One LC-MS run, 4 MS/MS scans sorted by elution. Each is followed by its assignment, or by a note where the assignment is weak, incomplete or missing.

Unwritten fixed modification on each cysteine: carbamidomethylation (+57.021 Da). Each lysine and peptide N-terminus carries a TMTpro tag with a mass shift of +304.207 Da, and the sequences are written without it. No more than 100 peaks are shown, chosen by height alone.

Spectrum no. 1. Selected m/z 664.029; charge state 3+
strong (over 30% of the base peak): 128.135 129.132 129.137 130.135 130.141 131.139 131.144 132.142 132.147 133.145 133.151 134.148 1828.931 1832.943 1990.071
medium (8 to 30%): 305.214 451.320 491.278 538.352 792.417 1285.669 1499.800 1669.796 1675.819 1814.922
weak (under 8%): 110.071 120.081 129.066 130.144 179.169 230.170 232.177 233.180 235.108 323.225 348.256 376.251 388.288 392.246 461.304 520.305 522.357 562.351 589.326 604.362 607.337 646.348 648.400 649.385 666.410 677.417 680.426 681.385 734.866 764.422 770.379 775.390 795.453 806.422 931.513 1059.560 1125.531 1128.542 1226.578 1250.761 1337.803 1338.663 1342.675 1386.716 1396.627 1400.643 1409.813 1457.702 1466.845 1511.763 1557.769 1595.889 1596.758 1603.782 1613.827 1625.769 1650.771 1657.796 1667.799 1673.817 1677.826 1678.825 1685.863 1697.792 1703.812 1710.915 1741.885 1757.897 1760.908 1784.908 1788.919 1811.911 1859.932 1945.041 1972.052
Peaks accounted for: 1990.071 (parent), 128.135 (tag reporter), 129.137 (tag reporter), 130.135 (tag reporter), 129.132 (tag reporter), 130.141 (tag reporter), 132.147 (tag reporter), 131.144 (tag reporter), 133.151 (tag reporter), 134.148 (tag reporter), 133.145 (tag reporter), 131.139 (tag reporter), 132.142 (tag reporter), 1499.800 (y11), 491.278 (b2), 1285.669 (y9), 451.320 (y1), 305.214 (tag ion), 604.362 (b3), 376.251 (b1), 1386.716 (y10), 680.426 (y4), 348.256 (a1), 522.357 (y2), 130.144 (tag reporter)
Best candidate: ADLTPQETQGTAK with a sodium ion in place of a proton (+21.982 Da); the site is not settled
Estimated confidence: 0.40

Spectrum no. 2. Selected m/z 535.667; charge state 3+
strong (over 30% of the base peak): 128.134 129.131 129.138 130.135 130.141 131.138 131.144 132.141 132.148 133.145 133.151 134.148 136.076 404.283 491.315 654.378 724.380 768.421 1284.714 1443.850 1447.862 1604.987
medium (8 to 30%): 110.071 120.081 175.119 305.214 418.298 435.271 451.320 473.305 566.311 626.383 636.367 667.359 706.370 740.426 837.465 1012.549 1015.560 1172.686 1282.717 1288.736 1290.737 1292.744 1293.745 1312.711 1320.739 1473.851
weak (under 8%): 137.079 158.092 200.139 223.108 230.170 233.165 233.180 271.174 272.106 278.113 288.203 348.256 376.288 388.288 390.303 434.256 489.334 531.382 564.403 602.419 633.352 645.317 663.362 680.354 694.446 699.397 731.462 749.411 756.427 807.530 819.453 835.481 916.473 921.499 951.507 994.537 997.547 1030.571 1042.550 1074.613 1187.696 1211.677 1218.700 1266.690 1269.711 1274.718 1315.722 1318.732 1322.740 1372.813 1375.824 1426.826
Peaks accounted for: 136.076 (Y immonium), 132.148 (tag reporter), 1604.987 (parent), 129.138 (tag reporter), 128.134 (tag reporter), 129.131 (tag reporter), 131.138 (tag reporter), 133.145 (tag reporter), 130.141 (tag reporter), 134.148 (tag reporter), 132.141 (tag reporter), 130.135 (tag reporter), 131.144 (tag reporter), 133.151 (tag reporter), 305.214 (tag ion), 451.320 (y1), 418.298 (b1), 699.397 (y3), 1187.696 (y7), 694.446 (b3), 1074.613 (y6), 531.382 (b2), 137.079 (Y immonium isotope), 807.530 (b4), 390.303 (a1)
Best candidate: LIYLVPEK with a sodium ion in place of a proton (+21.982 Da); the site is not settled
Estimated confidence: 0.40

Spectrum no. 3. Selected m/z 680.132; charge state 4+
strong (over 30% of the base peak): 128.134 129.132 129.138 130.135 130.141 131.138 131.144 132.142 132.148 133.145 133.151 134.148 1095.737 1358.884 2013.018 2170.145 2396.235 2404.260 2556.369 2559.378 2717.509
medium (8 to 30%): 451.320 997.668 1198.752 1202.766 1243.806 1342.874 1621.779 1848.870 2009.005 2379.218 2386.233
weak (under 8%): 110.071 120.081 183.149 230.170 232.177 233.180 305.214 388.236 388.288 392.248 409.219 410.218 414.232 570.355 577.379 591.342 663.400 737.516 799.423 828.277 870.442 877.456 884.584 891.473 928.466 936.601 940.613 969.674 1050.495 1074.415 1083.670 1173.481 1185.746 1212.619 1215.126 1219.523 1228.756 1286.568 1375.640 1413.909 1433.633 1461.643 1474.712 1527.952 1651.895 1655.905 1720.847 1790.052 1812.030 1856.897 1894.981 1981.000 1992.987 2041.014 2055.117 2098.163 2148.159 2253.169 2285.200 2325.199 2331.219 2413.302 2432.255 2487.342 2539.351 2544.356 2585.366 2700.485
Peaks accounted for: 128.134 (tag reporter), 129.132 (tag reporter), 2717.509 (parent), 130.141 (tag reporter), 132.148 (tag reporter), 131.144 (tag reporter), 130.135 (tag reporter), 133.145 (tag reporter), 133.151 (tag reporter), 129.138 (tag reporter), 134.148 (tag reporter), 131.138 (tag reporter), 132.142 (tag reporter), 2170.145 (b13), 997.668 (b3), 1243.806 (b5), 451.320 (y1), 1621.779 (y11), 1342.874 (b6), 305.214 (tag ion), 120.081 (F immonium), 884.584 (b2), 737.516 (b1), 928.466 (y5), 1375.640 (y9), 1720.847 (y12), 1413.909 (b7), 1981.000 (y14), 2055.117 (b12), 1474.712 (y10), 969.674 (a3), 663.400 (y3), 1790.052 (b10), 1527.952 (b8)
Best candidate: KFLVFVANFDENDPK with a sodium ion in place of a proton (+21.982 Da) (unlocalised)
Estimated confidence: 0.90

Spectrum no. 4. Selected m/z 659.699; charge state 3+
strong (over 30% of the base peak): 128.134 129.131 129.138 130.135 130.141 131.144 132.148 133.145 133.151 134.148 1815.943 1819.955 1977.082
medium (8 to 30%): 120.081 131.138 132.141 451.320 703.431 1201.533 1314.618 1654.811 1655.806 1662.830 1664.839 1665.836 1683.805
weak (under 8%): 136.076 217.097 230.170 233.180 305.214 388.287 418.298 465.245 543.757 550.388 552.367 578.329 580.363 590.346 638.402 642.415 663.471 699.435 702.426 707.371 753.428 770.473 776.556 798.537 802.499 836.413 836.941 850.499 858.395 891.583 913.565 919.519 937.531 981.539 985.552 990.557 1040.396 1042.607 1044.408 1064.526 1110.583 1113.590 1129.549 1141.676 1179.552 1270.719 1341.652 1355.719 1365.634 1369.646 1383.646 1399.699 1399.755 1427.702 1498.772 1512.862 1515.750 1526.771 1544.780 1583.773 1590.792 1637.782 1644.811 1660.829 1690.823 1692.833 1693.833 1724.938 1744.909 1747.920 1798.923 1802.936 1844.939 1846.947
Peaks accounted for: 1977.082 (parent), 128.134 (tag reporter), 134.148 (tag reporter), 129.131 (tag reporter), 129.138 (tag reporter), 132.148 (tag reporter), 130.135 (tag reporter), 130.141 (tag reporter), 131.144 (tag reporter), 133.145 (tag reporter), 133.151 (tag reporter), 1201.533 (b7), 131.138 (tag reporter), 132.141 (tag reporter), 451.320 (y1), 1314.618 (b8), 1427.702 (b9), 550.388 (y2), 776.556 (y4), 1141.676 (y7), 305.214 (tag ion), 707.371 (b3), 1270.719 (y8), 913.565 (y5), 836.413 (b4), 465.245 (b1), 1526.771 (b10), 663.471 (y3), 1498.772 (a10), 1042.607 (y6), 578.329 (b2), 1399.755 (y9), 1399.699 (a9), 1064.526 (b6)
Best candidate: CLEEVEDLIVK with a sodium ion in place of a proton (+21.982 Da); the site is not settled
Estimated confidence: 0.90

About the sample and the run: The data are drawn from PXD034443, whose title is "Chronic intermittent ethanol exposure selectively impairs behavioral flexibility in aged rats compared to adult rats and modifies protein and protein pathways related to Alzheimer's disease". Source species: Rattus norvegicus. Recorded for this sample: material: hippocampus; time: aged (70 weeks old at start); tmt mix: ethanol gavage and water gavage rats; fraction: 20. Enzyme used for proteolysis: trypsin. Which instrument? Q Exactive HF.